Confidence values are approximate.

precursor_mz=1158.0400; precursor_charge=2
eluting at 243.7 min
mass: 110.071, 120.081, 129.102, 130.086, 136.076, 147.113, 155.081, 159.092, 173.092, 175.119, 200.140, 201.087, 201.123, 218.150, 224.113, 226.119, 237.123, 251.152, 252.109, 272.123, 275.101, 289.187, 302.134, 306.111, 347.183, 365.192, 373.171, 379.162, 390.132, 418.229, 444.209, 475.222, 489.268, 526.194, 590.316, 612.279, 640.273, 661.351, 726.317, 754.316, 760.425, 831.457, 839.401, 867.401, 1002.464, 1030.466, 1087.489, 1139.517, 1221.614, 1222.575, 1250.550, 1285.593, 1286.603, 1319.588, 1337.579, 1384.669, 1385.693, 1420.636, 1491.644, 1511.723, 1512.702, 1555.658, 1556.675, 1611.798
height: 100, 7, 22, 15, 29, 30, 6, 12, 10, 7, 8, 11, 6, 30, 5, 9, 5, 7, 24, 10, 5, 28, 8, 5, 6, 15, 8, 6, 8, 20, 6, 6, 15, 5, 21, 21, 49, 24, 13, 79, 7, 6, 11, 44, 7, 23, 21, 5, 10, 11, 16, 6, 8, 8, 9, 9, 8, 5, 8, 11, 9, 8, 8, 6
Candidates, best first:
#1 [Gln->pyro-Glu]-QYDIHNLYGYSM[Oxidation]AVATAEAAK (99%)
Chemical formula: C103H151N25O34S
Calculated monoisotopic mass: 2314.0576 Da
Precursor error: +3.4 ppm
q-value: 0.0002
Fragment ions: 147.11 = y(1) | 218.15 = y(2) | 289.19 = y(3) | 418.23 = y(4) | 489.27 = y(5) | 590.32 = y(6) | 661.35 = y(7) | 760.43 = y(8) | 831.46 = y(9) | 275.10 = b(2) | 390.13 = b(3) | 640.27 = b(5) | 754.32 = b(6) | 867.40 = b(7) | 1030.47 = b(8) | 1087.49 = b(9) | 1250.55 = b(10) | 1337.58 = b(11) | 1555.66 = b(13) | 129.10 = y(1)-H2O | 130.09 = y(1)-NH3 | 200.14 = y(2)-H2O | 201.12 = y(2)-NH3 | 1221.61 = y(13)-CH4SO | 1384.67 = y(14)-CH4SO | 1611.80 = y(16)-CH4SO | 612.28 = a(5) | 726.32 = a(6) | 839.40 = a(7) | 1002.46 = a(8) | 155.08 = int(AT-H2O) | 173.09 = int(AT) | 201.09 = int(AE) | 224.11 = int(HN-CO) | 251.15 = int(IH) | 252.11 = int(HN) | 272.12 = int(AEA) | 302.13 = int(TAE) | 306.11 = int(SM[Oxidation]A) | 365.19 = int(IHN) | 373.17 = int(ATAE) | 110.07 = H immonium | 136.08 = Y immonium | 1556.68 = b(13) M+1

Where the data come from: Recorded for this sample: organism: human gut metagenome; material: feces; clinical group: healthy. Enzyme: trypsin. The instrument was orbitrap, and the fragmentation method was HCD.